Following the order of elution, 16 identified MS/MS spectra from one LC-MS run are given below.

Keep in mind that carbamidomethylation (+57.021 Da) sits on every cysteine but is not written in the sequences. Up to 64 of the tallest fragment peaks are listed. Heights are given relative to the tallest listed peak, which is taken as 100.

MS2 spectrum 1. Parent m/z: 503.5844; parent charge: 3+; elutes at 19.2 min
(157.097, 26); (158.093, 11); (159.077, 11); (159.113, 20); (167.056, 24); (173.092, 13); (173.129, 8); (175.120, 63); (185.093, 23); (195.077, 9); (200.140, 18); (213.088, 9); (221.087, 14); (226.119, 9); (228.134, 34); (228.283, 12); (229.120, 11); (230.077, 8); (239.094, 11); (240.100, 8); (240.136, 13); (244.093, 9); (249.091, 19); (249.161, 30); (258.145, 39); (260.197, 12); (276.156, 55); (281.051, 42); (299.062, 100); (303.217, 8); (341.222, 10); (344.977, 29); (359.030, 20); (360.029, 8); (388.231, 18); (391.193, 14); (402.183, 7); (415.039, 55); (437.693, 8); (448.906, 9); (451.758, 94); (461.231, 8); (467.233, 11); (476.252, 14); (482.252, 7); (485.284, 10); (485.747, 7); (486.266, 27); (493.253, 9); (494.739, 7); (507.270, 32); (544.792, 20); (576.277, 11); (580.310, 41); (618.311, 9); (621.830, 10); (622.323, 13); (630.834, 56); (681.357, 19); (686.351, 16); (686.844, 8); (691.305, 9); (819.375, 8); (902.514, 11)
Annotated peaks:
- y7²⁺, 451.76
- y11²⁺, 630.83
- y10²⁺, 580.31
- b2-CH4SO, 185.09
- y9²⁺, 544.79
- y12²⁺, 681.36
- b2, 249.09
- y11-NH3²⁺, 622.32
- y2, 260.20
- y7, 902.51
- y11-H2O²⁺, 621.83
- y5, 618.31
- p-CH4SO³⁺, 482.25
Suggested sequence: M[Oxidation]TTAADKRDENLK (almost certain)
Molecular formula: C60H105N19O24S | Theoretical neutral mass: 1507.7301 Da | Mass error: +0.9 ppm | Taxon: Bombyx mori

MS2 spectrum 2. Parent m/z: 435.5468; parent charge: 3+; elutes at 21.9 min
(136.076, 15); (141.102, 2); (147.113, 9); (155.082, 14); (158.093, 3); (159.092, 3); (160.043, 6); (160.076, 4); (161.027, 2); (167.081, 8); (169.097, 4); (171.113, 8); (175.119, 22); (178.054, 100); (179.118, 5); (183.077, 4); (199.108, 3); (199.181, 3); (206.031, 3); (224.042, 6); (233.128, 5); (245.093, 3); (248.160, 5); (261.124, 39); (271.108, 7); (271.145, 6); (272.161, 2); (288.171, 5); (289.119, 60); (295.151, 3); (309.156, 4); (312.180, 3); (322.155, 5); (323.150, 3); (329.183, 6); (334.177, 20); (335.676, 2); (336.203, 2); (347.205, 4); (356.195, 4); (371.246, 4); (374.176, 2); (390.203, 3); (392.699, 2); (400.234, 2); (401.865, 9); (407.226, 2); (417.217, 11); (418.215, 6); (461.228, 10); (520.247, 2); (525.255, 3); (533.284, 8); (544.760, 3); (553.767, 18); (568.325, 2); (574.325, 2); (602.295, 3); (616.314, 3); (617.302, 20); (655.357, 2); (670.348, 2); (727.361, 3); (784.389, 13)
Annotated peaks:
- b6²⁺, 261.12
- y1, 175.12
- y11²⁺, 553.77
- y7, 784.39
- y8²⁺, 461.23
- y12³⁺, 401.87
- y4, 533.28
- a2, 171.11
- y3, 347.21
- y12²⁺, 602.30
- y1-NH3, 158.09
- y6, 727.36
- y10²⁺, 525.26
- imm W, 159.09
- y11-H2O²⁺, 544.76
- internal GGAH, 323.15
- b2, 199.11
- y7²⁺, 392.70
- y5²⁺, 335.68
- y5, 670.35
Suggested sequence: TPGGAHGGHWTAR (almost certain)
Molecular formula: C56H81N21O16 | Theoretical neutral mass: 1303.6170 Da | Mass error: +1.2 ppm | Taxon: Bombyx mori

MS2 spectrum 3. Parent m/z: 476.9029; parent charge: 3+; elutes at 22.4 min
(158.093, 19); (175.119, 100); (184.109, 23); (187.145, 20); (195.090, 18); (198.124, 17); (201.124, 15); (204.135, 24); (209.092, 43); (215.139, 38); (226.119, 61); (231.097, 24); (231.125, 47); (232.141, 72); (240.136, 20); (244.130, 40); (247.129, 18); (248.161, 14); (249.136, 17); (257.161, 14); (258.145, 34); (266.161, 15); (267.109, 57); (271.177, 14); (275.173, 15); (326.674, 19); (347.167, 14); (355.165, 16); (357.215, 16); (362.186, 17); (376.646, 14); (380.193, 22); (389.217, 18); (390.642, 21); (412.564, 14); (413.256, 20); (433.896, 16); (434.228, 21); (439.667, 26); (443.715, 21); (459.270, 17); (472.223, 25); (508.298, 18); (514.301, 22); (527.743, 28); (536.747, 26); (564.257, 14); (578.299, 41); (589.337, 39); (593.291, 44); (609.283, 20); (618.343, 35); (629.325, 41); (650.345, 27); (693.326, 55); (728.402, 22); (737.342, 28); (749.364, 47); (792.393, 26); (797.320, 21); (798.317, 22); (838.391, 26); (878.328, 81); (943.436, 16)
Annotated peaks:
- b2-H2O, 226.12
- y6, 749.36
- y10²⁺, 593.29
- b2, 244.13
- y5, 589.34
- y2-NH3, 258.15
- y9-H2O²⁺, 527.74
- y9²⁺, 536.75
- y8²⁺, 472.22
- y7²⁺, 443.72
- y3, 389.22
- b3, 357.22
- y8, 943.44
- y2, 275.17
- y2-H2O, 257.16
Suggested sequence: DKIEGHCSLNQK (almost certain)
Molecular formula: C58H97N19O21S | Theoretical neutral mass: 1427.6827 Da | Mass error: +2.9 ppm | Taxon: Bombyx mori

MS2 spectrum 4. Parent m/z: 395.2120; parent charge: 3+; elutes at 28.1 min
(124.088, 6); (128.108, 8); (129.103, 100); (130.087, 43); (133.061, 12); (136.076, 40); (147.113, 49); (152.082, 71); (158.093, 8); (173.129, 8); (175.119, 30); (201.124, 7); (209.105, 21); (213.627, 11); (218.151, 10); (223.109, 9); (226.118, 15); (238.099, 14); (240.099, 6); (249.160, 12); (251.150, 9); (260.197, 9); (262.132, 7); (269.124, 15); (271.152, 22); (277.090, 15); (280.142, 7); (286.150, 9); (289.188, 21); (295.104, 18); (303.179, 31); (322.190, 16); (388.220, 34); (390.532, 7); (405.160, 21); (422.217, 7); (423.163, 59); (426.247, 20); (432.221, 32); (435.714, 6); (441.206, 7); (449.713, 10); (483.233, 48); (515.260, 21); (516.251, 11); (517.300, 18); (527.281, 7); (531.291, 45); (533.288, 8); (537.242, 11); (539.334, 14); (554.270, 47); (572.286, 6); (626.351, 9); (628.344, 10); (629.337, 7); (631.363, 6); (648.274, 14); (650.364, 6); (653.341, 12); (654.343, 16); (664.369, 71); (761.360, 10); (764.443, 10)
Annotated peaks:
- b4, 483.23
- b5, 554.27
- y4, 531.29
- y3, 432.22
- y2, 303.18
- y1, 175.12
- b2, 271.15
- b5-NH3²⁺, 269.12
- b6, 653.34
- b5-NH3, 537.24
- y2-NH3, 286.15
- y1-NH3, 158.09
Suggested sequence: RNPDAVVEQR (almost certain)
Molecular formula: C48H82N18O17 | Theoretical neutral mass: 1182.6105 Da | Mass error: +3.1 ppm | Taxon: Bombyx mori

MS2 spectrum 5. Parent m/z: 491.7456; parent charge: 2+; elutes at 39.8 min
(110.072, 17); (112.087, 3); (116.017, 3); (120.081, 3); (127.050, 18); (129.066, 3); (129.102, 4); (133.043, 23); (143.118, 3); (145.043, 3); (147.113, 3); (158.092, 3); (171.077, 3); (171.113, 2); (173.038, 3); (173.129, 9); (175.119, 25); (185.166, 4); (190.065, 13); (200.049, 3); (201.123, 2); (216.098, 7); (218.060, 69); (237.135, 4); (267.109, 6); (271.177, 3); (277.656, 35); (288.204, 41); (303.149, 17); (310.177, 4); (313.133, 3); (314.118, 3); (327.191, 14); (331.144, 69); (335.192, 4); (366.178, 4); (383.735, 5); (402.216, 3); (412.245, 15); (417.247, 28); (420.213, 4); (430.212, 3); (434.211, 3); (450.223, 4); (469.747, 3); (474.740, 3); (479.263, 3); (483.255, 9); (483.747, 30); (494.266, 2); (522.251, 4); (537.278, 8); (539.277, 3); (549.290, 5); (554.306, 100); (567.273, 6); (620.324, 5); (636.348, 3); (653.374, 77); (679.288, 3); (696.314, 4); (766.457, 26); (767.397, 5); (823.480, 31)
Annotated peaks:
- b2, 216.10
- y5, 549.29
- y6, 620.32
- y7, 767.40
- y1-H2O, 129.10
- y4, 450.22
- y3, 335.19
- y1, 147.11
- imm F, 120.08
- b4, 434.21
Suggested sequence: TNFAVDTSK (highly likely)
Molecular formula: C42H67N11O16 | Theoretical neutral mass: 981.4767 Da | Mass error: -0.1 ppm
Looks chimeric with: CGLVHELR/2 at m/z 492.26, with y1 175.12, b2 218.06, y2 288.20, b3 331.14, y3 417.25, b4 430.21, y4 554.31, b5 567.27, y5 653.37, b6 696.31, y6 766.46, y7 823.48

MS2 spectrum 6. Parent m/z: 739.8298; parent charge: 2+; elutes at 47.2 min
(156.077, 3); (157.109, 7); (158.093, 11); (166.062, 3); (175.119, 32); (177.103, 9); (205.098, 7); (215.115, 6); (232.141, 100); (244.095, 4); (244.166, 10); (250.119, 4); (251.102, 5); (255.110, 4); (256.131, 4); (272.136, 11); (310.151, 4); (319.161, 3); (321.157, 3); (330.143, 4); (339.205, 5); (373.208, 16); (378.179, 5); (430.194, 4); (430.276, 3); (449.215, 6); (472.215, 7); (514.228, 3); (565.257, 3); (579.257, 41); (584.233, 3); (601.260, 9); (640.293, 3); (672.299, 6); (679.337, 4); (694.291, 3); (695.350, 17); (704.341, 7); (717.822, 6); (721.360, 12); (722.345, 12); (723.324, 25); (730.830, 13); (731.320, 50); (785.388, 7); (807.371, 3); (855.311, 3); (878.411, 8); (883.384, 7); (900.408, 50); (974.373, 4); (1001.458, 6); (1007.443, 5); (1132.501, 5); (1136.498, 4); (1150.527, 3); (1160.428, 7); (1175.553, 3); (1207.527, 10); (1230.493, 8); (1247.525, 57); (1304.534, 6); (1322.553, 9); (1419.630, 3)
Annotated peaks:
- y2, 232.14
- b11, 1247.53
- p-NH3²⁺, 731.32
- b8, 900.41
- y5, 579.26
- y1, 175.12
- p-H2O²⁺, 730.83
- b2, 272.14
- y1-NH3, 158.09
- y11, 1207.53
- y12, 1322.55
- b5, 601.26
- b11-NH3, 1230.49
- y8, 878.41
- y1-H2O, 157.11
- b7, 785.39
- b8-NH3, 883.38
- b4, 472.22
- b9, 1001.46
- b6, 672.30
- b12, 1304.53
- y2-NH3, 215.12
- y9, 1007.44
- b10, 1132.50
- y10, 1136.50
- b2-NH3, 255.11
- y3-NH3, 330.14
- y7, 807.37
- y6, 694.29
- b5-NH3, 584.23
Suggested sequence: RDAEEALDTMDGR (almost certain)
Molecular formula: C57H95N19O25S | Theoretical neutral mass: 1477.6467 Da | Mass error: -1.1 ppm | Taxon: Bombyx mori

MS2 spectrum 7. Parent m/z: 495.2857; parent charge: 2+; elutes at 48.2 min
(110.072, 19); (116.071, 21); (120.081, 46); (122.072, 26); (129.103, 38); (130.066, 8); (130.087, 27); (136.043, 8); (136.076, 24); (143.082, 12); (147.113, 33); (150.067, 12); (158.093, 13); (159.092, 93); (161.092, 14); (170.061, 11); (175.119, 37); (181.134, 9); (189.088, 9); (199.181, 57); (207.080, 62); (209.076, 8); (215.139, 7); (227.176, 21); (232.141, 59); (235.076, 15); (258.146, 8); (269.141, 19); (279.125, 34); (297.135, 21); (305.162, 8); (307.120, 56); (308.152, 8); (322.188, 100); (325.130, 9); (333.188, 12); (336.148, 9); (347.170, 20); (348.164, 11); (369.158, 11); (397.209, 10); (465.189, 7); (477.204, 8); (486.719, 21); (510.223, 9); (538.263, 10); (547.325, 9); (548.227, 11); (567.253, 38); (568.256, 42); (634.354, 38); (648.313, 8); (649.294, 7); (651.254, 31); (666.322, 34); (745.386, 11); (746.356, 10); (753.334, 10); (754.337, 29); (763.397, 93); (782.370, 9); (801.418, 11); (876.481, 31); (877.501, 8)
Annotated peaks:
- y7, 763.40
- a2, 199.18
- y6, 634.35
- y1, 175.12
- y8, 876.48
- b2, 227.18
- y1-NH3, 158.09
- y3, 333.19
- y7-H2O, 745.39
- y5, 547.33
Suggested sequence: ILESTIGTR (almost certain)
Molecular formula: C42H76N12O15 | Theoretical neutral mass: 988.5553 Da | Mass error: +1.6 ppm

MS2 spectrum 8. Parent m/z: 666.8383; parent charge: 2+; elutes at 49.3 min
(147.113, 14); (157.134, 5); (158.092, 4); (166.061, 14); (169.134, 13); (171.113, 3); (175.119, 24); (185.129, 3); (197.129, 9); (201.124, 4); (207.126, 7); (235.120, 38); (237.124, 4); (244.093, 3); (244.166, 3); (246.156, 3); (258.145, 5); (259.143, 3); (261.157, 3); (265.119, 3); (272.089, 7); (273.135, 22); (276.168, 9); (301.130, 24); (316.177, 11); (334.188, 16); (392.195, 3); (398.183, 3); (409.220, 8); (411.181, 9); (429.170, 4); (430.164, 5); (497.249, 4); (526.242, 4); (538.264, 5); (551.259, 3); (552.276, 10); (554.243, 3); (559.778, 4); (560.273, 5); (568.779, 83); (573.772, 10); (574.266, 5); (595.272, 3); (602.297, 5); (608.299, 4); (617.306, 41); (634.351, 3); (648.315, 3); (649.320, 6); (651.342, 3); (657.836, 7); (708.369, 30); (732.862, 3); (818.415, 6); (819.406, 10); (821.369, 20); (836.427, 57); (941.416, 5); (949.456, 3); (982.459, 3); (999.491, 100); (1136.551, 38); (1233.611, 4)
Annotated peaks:
- y8, 999.49
- y9²⁺, 568.78
- y7, 836.43
- y10²⁺, 617.31
- y9, 1136.55
- internal PH, 235.12
- y6, 708.37
- y1, 175.12
- internal HY, 301.13
- internal HY-CO, 273.14
- b3, 334.19
- a2, 169.13
- b3-H2O, 316.18
- y7-NH3, 819.41
- b2, 197.13
- y3, 409.22
- p-H2O²⁺, 657.84
- internal PH-CO, 207.13
- y7-H2O, 818.42
- y4, 538.26
- internal PHYQ, 526.24
- y1-NH3, 158.09
- y10-H2O²⁺, 608.30
- y10, 1233.61
- y9-H2O²⁺, 559.78
- b4, 497.25
- y2, 246.16
- internal PHY, 398.18
- y8-NH3, 982.46
- y5, 651.34
- internal GL, 171.11
- y3-NH3, 392.20
Suggested sequence: VPHYQGLEYAR (almost certain)
Molecular formula: C61H89N17O17 | Theoretical neutral mass: 1331.6622 Da | Mass error: -0.1 ppm

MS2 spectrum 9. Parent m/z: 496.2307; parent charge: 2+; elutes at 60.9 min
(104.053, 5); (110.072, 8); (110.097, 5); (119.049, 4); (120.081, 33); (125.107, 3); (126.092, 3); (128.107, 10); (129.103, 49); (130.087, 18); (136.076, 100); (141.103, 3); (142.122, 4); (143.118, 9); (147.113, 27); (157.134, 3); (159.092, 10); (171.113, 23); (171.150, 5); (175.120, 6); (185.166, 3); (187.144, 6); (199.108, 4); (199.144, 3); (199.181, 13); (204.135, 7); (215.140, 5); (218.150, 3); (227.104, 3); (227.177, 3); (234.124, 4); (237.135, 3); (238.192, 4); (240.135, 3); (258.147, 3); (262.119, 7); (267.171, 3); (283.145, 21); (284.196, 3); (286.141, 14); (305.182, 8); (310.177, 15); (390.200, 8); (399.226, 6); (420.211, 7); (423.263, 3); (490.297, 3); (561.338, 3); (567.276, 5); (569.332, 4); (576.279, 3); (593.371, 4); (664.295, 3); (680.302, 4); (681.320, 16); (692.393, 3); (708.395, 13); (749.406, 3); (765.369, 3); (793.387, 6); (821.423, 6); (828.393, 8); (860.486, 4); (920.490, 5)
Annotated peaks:
- imm Y, 136.08
- y1-H2O, 129.10
- imm F, 120.08
- y1, 147.11
- a2, 283.15
- y1-NH3, 130.09
- y6, 681.32
- y3, 305.18
- y7, 828.39
- internal FN, 262.12
- y4, 420.21
- y5, 567.28
- internal FN-CO, 234.12
- y6-NH3, 664.30
- y2, 218.15
Suggested sequence: YFNFDSAK (almost certain)
Molecular formula: C47H62N10O14 | Theoretical neutral mass: 990.4447 Da | Mass error: +2.2 ppm
Looks chimeric with: LTPEKVEMATLTR/3 at m/z 496.94, with y1 175.12, b2 215.14, y4 490.30, y5 561.34, b5 569.33, y7 821.42, y8 920.49

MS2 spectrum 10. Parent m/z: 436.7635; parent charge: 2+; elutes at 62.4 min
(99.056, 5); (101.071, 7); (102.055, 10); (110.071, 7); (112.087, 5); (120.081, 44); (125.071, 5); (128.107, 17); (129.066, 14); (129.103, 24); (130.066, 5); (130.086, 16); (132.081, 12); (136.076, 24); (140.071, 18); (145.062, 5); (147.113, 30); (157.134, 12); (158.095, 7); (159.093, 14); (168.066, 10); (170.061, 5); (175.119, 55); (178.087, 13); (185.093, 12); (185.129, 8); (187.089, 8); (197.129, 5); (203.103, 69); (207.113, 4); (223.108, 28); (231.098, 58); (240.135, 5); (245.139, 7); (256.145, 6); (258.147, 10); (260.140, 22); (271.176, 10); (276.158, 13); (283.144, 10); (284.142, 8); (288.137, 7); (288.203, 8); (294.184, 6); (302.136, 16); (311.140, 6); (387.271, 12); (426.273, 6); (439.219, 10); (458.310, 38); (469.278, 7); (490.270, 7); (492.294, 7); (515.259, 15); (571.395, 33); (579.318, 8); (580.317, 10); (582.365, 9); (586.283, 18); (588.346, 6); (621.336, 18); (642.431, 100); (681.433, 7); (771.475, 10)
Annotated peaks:
- y6, 642.43
- a2, 203.10
- b2, 231.10
- y1, 175.12
- y4, 458.31
- y5, 571.40
- b3, 302.14
- internal AL-CO, 157.13
- y3, 387.27
- y7, 771.48
- y2-NH3, 271.18
- imm E, 102.06
- internal AL, 185.13
- y2, 288.20
- y1-NH3, 158.10
- imm R-NH3, 112.09
Suggested sequence: TEALAVLR (almost certain)
Molecular formula: C38H69N11O12 | Theoretical neutral mass: 871.5127 Da | Mass error: -0.3 ppm

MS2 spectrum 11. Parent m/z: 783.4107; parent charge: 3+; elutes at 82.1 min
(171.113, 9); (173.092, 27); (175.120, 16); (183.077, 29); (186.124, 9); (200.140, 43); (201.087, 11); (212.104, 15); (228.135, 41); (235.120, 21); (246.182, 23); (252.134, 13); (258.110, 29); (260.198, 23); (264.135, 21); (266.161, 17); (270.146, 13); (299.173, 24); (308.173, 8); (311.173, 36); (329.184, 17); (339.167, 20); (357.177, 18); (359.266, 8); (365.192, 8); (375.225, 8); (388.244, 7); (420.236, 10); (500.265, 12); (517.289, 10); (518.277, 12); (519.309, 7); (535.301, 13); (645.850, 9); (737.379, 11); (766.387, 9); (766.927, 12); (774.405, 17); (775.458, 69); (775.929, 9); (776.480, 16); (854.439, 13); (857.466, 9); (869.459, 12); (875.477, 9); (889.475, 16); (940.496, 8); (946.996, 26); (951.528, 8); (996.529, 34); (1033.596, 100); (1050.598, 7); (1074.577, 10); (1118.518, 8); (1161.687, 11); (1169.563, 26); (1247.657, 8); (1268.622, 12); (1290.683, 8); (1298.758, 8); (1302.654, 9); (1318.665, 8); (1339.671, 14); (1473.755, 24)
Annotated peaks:
- internal AGV, 228.14
- y18²⁺, 996.53
- b2-H2O, 183.08
- b3, 258.11
- a2, 173.09
- y17²⁺, 947.00
- y13, 1473.76
- y2, 246.18
- b4-H2O, 339.17
- b4, 357.18
- a4, 329.18
- internal PTA-H2O, 252.13
- y15²⁺, 854.44
- internal PTA, 270.15
- y13²⁺, 737.38
- b2, 201.09
- y20²⁺, 1074.58
- internal GKPH, 420.24
- b9-H2O, 857.47
- b9, 875.48
- y3, 359.27
- y11, 1247.66
- y7²⁺, 388.24
Suggested sequence: EAGVVGKPHPEDDELPTAFIVK (highly likely)
Molecular formula: C106H166N26O34 | Theoretical neutral mass: 2347.2060 Da | Mass error: +1.8 ppm | Taxon: Bombyx mori

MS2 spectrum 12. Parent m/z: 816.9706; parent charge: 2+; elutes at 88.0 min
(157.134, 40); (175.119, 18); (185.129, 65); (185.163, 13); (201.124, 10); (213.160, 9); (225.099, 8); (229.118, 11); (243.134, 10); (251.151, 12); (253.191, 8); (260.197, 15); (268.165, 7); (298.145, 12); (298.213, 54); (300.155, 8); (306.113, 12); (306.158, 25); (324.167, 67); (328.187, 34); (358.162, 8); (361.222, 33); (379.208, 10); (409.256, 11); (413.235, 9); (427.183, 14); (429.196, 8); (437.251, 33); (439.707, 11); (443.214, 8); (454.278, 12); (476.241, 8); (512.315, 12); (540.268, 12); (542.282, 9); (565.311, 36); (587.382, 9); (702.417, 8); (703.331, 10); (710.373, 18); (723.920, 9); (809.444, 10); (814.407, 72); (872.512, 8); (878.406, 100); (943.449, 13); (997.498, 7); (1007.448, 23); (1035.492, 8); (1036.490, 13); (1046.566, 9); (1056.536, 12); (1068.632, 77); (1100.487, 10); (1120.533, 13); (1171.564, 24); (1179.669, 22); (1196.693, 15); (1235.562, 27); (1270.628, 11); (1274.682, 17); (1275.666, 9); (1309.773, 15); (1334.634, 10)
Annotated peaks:
- y10, 1068.63
- b3, 324.17
- b5, 565.31
- internal VDL, 328.19
- b4, 437.25
- b3-H2O, 306.16
- y11-NH3, 1179.67
- b12, 1274.68
- y2, 260.20
- y12, 1309.77
- y11, 1196.69
- a4, 409.26
- internal HLQ, 379.21
- y5, 587.38
- y13²⁺, 723.92
- b10, 1046.57
- y8, 872.51
- internal VDLD, 443.21
- internal PVA, 268.17
Suggested sequence: VSHLQPVAVDLDVIK (almost certain)
Molecular formula: C74H125N19O22 | Theoretical neutral mass: 1631.9247 Da | Mass error: +1.2 ppm
Looks chimeric with: AILVDLEPGTM[Oxidation]DSVR/2 at m/z 816.42, with y1 175.12, b2 185.13, b3 298.21, y3 361.22, y8 878.41, y9 1007.45, y10 1120.53, y11 1235.56, y12 1334.63

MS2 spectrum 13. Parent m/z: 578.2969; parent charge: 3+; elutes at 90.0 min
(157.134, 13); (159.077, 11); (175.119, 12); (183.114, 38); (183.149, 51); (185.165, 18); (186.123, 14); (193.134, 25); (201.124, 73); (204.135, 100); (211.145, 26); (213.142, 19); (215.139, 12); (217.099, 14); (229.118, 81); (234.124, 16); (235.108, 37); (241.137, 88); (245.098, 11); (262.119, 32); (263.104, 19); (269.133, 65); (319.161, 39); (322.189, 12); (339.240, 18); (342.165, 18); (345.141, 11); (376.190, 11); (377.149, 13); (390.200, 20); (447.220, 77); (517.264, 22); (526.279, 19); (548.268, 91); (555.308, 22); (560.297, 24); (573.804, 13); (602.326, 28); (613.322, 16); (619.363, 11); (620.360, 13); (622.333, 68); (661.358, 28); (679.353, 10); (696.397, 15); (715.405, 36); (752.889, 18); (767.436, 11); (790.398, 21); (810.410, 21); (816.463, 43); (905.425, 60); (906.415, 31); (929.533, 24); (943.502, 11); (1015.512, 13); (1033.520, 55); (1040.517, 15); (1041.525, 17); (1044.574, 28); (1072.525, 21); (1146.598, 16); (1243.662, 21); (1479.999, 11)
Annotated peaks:
- y2, 204.14
- y6, 548.27
- b2, 229.12
- y5, 447.22
- a2, 201.12
- y12²⁺, 622.33
- y9, 905.43
- y10, 1033.52
- internal PL-CO, 183.15
- y3, 319.16
- internal DF-CO, 235.11
- internal FN, 262.12
- y7, 661.36
- internal PL, 211.15
- y10²⁺, 517.26
- y15²⁺, 810.41
- b9, 1072.53
- y8, 790.40
- y12, 1243.66
- y4, 390.20
- internal DF, 263.10
- y14²⁺, 752.89
- internal PLK, 339.24
- y12-H2O²⁺, 613.32
- internal FN-CO, 234.12
- y11, 1146.60
- internal PLKDEL, 696.40
- y2-H2O, 186.12
- internal DFN, 377.15
- y11²⁺, 573.80
- y10-H2O, 1015.51
- internal LT, 215.14
- b3, 376.19
- internal TG, 159.08
- internal TGAD, 345.14
- b8, 943.50
- y13²⁺, 679.35
Suggested sequence: LDFNPLKDELTGADGK (almost certain)
Molecular formula: C76H121N19O27 | Theoretical neutral mass: 1731.8679 Da | Mass error: +0.5 ppm | Taxon: Bombyx mori

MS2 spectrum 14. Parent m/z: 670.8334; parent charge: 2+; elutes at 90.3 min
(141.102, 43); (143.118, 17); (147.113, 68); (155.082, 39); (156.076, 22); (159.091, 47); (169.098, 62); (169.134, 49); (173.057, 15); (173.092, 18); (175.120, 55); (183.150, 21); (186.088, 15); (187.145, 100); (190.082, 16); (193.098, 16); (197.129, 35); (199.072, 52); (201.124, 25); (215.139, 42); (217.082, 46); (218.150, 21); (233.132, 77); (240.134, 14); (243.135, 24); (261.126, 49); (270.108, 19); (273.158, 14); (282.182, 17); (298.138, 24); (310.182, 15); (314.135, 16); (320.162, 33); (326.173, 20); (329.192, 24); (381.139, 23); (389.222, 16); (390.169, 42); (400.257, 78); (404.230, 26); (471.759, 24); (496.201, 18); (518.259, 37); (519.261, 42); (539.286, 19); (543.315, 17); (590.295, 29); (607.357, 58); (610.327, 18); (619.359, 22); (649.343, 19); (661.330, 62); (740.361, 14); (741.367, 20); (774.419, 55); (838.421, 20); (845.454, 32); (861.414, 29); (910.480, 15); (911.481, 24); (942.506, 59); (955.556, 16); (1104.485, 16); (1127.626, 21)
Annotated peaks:
- y1, 147.11
- y6, 661.33
- y9, 942.51
- y7, 774.42
- imm W, 159.09
- y4, 519.26
- a2, 155.08
- y8, 845.45
- y5, 590.30
- y3, 404.23
- y2-NH3, 201.12
- y9²⁺, 471.76
- internal EPA, 298.14
- b4-H2O, 381.14
- y2, 218.15
- internal PALAAD, 539.29
- b3, 270.11
- b5, 496.20
- internal PAL, 282.18
- internal SEP, 314.14
Suggested sequence: [Gln->pyro-Glu]-QASEPALAADWAK (highly likely)
Molecular formula: C60H89N15O20 | Theoretical neutral mass: 1339.6408 Da | Mass error: +8.5 ppm | Taxon: Bombyx mori

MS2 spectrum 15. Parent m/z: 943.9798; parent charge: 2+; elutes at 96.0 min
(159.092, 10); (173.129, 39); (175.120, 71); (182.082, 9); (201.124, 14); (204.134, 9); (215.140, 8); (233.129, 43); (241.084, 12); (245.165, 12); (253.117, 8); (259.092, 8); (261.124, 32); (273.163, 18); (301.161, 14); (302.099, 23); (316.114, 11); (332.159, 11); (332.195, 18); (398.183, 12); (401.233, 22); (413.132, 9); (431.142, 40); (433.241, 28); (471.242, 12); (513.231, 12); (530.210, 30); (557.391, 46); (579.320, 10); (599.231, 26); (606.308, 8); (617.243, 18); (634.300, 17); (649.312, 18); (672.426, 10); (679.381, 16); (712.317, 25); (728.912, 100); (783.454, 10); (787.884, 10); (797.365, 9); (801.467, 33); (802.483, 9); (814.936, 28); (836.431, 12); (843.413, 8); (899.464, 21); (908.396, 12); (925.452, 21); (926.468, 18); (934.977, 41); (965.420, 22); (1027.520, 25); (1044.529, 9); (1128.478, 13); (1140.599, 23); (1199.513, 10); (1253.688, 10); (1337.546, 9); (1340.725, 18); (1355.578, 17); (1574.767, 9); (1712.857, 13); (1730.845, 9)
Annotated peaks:
- y12²⁺, 728.91
- y1, 175.12
- y4, 557.39
- p-H2O²⁺, 934.98
- b4, 431.14
- internal SL-CO, 173.13
- y6, 801.47
- b5, 530.21
- y14²⁺, 814.94
- b6-H2O, 599.23
- b7-H2O, 712.32
- y8-NH3, 1027.52
- internal EGD, 302.10
- y9-NH3, 1140.60
- y7-NH3, 899.46
- b6, 617.24
- y11-NH3, 1340.73
- y11²⁺, 679.38
- internal SL, 201.12
- b15, 1712.86
- b2-H2O, 241.08
- b3, 316.11
- y5, 672.43
- y9²⁺, 579.32
- y6-H2O, 783.45
- y10-NH3, 1253.69
- b4-H2O, 413.13
- b2, 259.09
- b8, 843.41
Suggested sequence: [Acetyl]-SEGDVSLIQDEDLLRR (almost certain)
Molecular formula: C78H131N23O31 | Theoretical neutral mass: 1885.9381 Da | Mass error: +3.7 ppm

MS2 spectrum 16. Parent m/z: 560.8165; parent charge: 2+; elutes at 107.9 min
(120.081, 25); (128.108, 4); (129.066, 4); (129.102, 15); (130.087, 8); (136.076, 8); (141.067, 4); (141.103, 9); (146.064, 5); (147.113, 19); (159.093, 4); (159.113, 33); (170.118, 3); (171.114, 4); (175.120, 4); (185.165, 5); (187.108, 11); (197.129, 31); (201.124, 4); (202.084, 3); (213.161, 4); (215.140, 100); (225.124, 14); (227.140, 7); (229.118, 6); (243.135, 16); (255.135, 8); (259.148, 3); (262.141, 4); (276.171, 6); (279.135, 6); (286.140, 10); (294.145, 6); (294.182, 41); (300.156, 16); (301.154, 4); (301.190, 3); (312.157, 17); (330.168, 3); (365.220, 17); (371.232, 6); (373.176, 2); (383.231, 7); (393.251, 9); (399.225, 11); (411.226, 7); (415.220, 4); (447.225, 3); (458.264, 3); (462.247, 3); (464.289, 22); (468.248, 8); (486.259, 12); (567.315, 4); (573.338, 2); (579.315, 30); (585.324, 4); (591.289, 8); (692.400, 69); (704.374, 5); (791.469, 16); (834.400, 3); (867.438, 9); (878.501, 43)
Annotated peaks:
- a2, 215.14
- y6, 692.40
- y8, 878.50
- y2, 294.18
- internal SV-CO, 159.11
- y5, 579.32
- imm F, 120.08
- y4, 464.29
- y1, 147.11
- b3-H2O, 312.16
- y7, 791.47
- b2, 243.14
- internal LDA, 300.16
- y1-H2O, 129.10
- b2-H2O, 225.12
- internal SV, 187.11
- internal VLDA, 399.23
- internal DAV, 286.14
- y3, 393.25
- y1-NH3, 130.09
- b4-H2O, 411.23
- y2-H2O, 276.17
- internal LD, 229.12
- internal VL-CO, 185.17
- internal SVLD, 415.22
- internal LS, 201.12
- internal VL, 213.16
- internal AV, 171.11
- b3, 330.17
Suggested sequence: ELSVLDAVFK (almost certain)
Molecular formula: C52H85N11O16 | Theoretical neutral mass: 1119.6176 Da | Mass error: +0.8 ppm

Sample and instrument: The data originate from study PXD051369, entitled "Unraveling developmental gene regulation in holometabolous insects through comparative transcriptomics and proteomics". Organism: Bombyx mori. Experimental condition: material: whole animal; time: pupa, day 3 post-pupation; stage: pupa. Digestion of the proteins employed trypsin. Recorded with HCD fragmentation (instrument: Orbitrap Exploris 480).